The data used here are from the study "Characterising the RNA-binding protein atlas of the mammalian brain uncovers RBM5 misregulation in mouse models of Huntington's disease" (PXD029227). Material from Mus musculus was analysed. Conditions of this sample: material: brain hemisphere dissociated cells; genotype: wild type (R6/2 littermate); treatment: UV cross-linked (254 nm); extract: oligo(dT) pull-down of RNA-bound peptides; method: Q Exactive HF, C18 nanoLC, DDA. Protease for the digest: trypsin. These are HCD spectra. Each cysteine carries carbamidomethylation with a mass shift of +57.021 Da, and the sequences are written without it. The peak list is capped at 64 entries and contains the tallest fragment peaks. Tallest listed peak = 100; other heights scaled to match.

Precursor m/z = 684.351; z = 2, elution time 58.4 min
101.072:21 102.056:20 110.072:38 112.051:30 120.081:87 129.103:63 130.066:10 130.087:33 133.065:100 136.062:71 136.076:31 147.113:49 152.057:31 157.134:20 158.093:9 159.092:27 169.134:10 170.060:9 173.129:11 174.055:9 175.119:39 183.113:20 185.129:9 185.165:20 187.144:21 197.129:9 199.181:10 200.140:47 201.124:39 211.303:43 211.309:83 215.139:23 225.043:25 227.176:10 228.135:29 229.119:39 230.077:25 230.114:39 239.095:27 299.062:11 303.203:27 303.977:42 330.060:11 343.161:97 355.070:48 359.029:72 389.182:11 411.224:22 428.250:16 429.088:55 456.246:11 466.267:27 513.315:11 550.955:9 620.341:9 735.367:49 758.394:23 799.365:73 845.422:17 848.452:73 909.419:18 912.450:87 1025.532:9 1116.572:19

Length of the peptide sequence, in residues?
Residues: 12.

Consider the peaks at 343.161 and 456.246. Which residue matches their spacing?
The step is 113.085; leucine or isoleucine (L/I) has residue mass 113.084 and matches it.

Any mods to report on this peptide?
Yes, modified as follows: deamidation on N6 and oxidation on M7.

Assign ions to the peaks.
147.113 → y1
303.203 → y3
466.267 → y4
799.365 → y7
912.450 → y8
1025.532 → y9
229.119 → b2
343.161 → b3
456.246 → b4
129.103 → y1-H2O
130.087 → y1-NH3
620.341 → y6-CH4SO
735.367 → y7-CH4SO
848.452 → y8-CH4SO
201.124 → a2
428.250 → a4
136.076 → Y immonium

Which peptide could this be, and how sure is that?
  LDNLLN(deam)M(ox)AYGVK, 95%

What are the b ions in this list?
b2, b3 and b4.